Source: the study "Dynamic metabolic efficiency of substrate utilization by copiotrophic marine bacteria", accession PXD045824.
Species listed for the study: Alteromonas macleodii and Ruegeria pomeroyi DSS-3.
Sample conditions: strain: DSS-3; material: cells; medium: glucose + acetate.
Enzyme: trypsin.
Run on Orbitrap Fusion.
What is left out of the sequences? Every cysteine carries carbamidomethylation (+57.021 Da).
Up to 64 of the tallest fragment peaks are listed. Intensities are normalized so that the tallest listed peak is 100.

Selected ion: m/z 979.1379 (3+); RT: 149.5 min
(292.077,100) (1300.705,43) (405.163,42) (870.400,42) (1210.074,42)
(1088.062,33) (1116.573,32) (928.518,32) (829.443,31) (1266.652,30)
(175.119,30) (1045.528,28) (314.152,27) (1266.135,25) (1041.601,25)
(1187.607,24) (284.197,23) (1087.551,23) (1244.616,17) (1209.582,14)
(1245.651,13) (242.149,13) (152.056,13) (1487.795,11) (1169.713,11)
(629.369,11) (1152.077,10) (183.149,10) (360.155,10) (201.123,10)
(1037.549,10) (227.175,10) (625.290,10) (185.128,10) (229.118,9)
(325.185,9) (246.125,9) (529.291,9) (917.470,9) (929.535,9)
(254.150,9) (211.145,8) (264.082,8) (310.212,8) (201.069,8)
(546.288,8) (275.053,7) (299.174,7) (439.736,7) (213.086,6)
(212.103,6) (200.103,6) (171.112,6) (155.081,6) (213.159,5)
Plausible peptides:
1. MCILDETDSGLDVDAMKLVAEGVNALR: 90%
Mods: only the fixed ones | Formula: C122H207N33O44S3 | Theoretical neutral mass: 2934.4137 Da | Precursor mass error: -7.4 ppm | Protein match: FeS assembly ATPase SufC (sufC, Q5LRV5) | Protein positions: 168-194 | Organism: Ruegeria pomeroyi | Precursor neutral mass: 2934.392 Da
Ion assignments: y1 = 175.119, y6 = 629.369, y8 = 829.443, y9 = 928.518, y10 = 1041.601, y11 = 1169.713, y21++ = 1087.551, y22++ = 1152.077, y23++ = 1209.582, y24++ = 1266.135, b2 = 292.077, b3 = 405.163, a2 = 264.082, int LVA = 284.197, y21++ isotope = 1088.062